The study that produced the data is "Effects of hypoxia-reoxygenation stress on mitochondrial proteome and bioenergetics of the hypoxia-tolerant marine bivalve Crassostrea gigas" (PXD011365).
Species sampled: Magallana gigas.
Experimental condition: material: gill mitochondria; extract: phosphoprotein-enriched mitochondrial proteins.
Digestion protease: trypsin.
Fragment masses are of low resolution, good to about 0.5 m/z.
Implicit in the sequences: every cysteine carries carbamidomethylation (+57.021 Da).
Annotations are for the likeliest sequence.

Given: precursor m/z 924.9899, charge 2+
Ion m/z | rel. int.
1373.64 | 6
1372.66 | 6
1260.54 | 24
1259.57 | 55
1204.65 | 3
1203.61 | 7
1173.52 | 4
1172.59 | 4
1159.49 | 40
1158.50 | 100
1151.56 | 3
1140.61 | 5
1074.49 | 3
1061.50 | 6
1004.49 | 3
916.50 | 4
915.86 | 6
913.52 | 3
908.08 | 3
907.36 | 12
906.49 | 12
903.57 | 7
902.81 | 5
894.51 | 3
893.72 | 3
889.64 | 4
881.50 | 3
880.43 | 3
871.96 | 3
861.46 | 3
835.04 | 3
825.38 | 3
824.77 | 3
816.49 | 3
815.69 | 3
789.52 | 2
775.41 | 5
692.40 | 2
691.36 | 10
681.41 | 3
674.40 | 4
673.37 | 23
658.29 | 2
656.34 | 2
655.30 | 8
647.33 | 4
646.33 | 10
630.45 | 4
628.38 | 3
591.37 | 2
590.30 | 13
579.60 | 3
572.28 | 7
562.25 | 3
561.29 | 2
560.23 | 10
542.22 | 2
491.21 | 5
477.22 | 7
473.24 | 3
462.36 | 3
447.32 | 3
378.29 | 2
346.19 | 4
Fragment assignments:
462.36 → y4
646.33 → y6
775.41 → y7
1004.49 → y9
1061.50 → y10
1158.50 → y11
1259.57 → y12
1372.66 → y13
477.22 → b4
590.30 → b5
691.36 → b6
1074.49 → b10
1203.61 → b11
628.38 → y6-H2O
1140.61 → y11-H2O
346.19 → b3-H2O
572.28 → b5-H2O
673.37 → b6-H2O
562.25 → a5
591.37 → b5 M+1
647.33 → y6 M+1
674.40 → b6-H2O M+1
692.40 → b6 M+1
1159.49 → y11 M+1
1204.65 → b11 M+1
1260.54 → y12 M+1
1373.64 → y13 M+1
Ranking:
1. VTYLITPGTQEPSPAFK: 99%
Modifications: none
Elemental formula: C86H133N19O26
Neutral mass: 1847.965 Da
Order taken from the database: V1-L4, T9-Q10, P12-S13, P14-K17